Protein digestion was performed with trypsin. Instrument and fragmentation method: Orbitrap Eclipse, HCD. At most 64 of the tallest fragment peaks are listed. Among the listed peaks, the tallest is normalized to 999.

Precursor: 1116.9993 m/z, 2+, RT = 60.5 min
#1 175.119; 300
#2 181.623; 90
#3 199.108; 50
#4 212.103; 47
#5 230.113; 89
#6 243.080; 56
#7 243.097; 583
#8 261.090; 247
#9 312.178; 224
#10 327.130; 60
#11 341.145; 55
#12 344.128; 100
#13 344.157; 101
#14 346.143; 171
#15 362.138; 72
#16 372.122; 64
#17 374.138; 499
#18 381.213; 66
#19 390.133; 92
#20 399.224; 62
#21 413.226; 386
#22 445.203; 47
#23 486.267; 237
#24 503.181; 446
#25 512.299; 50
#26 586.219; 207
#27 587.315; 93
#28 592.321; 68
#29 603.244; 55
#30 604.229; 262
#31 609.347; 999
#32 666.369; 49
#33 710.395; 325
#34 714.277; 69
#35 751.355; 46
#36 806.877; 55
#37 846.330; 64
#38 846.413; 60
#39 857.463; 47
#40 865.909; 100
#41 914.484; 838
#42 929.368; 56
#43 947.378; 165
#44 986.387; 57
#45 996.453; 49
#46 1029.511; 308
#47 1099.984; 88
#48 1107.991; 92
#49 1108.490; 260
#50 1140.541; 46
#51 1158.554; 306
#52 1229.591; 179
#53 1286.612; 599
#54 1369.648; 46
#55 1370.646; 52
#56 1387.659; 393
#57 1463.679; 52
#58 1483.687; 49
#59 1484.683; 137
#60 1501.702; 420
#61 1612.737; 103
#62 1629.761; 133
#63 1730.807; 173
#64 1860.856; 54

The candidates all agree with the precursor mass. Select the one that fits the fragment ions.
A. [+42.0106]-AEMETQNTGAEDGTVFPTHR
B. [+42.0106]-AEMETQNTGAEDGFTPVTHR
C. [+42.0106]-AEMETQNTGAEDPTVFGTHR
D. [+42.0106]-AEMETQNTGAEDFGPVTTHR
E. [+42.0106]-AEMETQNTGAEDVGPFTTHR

B, that is, [+42.0106]-AEMETQNTGAEDGFTPVTHR. Matched b and y ion counts: 21 for A, 24 for B, 20 for C, 21 for D and 20 for E.

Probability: 0.99
Fragment matches: 175.12 is y1 | 312.18 is y2 | 413.23 is y3 | 512.30 is y4 | 609.35 is y5 | 710.40 is y6 | 857.46 is y7 | 914.48 is y8 | 1029.51 is y9 | 1158.55 is y10 | 1229.59 is y11 | 1286.61 is y12 | 1387.66 is y13 | 1501.70 is y14 | 751.36 is y14^2 | 1629.76 is y15 | 1730.81 is y16 | 865.91 is y16^2 | 243.10 is b2 | 374.14 is b3 | 503.18 is b4 | 604.23 is b5 | 846.33 is b7 | 947.38 is b8 | 592.32 is y5-NH3 | 1140.54 is y10-H2O | 1369.65 is y13-H2O | 1483.69 is y14-H2O | 1484.68 is y14-NH3 | 1612.74 is y15-NH3 | 806.88 is y15-NH3^2 | 586.22 is b5-H2O | 714.28 is b6-H2O | 929.37 is b8-H2O | 986.39 is b9-H2O | 346.14 is a3 | 1107.99 is precursor-H2O^2 | 1108.49 is precursor-NH3^2 | 199.11 is internal TP | 212.10 is internal TQ-H2O | 230.11 is internal TQ | 243.08 is internal EM-H2O | 261.09 is internal EM | 344.13 is internal MET-H2O | 344.16 is internal TQN | 362.14 is internal MET | 372.12 is internal EME-H2O | 390.13 is internal EME | 399.22 is internal TPVT | 445.20 is internal TQNT | 1370.65 is y13-H2O iso1